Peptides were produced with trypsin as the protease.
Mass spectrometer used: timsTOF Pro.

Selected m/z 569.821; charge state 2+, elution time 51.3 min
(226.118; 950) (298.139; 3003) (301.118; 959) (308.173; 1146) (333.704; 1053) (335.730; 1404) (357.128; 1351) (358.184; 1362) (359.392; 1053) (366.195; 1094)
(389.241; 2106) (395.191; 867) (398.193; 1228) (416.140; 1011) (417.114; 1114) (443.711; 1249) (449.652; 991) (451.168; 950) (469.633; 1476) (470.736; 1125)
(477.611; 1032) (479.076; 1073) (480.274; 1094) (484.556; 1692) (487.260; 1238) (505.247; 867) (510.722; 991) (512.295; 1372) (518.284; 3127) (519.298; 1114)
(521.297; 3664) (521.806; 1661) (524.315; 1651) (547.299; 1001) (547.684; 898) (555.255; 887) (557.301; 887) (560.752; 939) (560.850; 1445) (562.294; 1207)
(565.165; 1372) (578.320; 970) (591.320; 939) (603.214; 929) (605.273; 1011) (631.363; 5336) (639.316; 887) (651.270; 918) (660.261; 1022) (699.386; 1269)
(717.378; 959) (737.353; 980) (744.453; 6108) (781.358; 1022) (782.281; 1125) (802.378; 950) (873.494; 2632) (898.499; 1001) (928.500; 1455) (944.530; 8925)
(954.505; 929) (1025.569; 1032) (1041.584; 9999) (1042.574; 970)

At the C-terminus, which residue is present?
R = arginine.

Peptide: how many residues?
Residues: 10.

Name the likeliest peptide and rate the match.
PPAEILELTR
Confidence in the match: very strong, 99%

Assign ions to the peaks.
298.139 = internal PAE; 395.191 = b4; 512.295 = y9-H2O^2; 518.284 = y4; 521.297 = y9^2; 744.453 = y6; 873.494 = y7; 944.530 = y8; 1041.584 = y9

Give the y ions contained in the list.
y4, y6, y7, y8 and y9.